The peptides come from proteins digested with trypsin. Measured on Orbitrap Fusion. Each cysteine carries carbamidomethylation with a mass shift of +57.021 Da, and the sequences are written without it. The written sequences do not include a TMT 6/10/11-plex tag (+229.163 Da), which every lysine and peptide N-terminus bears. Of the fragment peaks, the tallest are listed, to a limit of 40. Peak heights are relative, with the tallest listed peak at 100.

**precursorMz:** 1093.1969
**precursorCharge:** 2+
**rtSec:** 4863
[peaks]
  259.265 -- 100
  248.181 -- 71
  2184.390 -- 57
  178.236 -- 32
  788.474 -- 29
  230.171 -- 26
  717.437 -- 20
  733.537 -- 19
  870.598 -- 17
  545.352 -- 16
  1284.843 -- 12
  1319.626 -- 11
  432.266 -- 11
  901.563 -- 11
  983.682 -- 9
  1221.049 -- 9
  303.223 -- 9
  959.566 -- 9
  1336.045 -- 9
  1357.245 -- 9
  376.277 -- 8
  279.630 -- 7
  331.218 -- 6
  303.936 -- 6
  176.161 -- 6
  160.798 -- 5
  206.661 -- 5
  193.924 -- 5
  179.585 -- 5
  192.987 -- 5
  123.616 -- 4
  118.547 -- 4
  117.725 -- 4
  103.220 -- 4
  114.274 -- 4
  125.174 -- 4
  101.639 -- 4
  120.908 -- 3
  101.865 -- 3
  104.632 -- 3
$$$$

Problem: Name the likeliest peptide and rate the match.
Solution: TTLTAAITTVLHKK (99%)

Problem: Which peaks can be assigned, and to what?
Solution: 230.171 is cleaved tag | 303.223 is a1 | 331.218 is b1 | 376.277 is y1 | 432.266 is b2 | 545.352 is b3 | 717.437 is b5 | 733.537 is y2 | 788.474 is b6 | 870.598 is y3 | 901.563 is b7 | 983.682 is y4 | 1284.843 is y7

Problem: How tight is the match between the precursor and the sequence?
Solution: The calculated m/z equals 1093.1980; accordingly, the error equals -1.0 ppm.

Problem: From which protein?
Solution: Elongation factor Tu (tuf, P33166), residues 26 to 39.

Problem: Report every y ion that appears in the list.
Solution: y1, y2, y3, y4 and y7.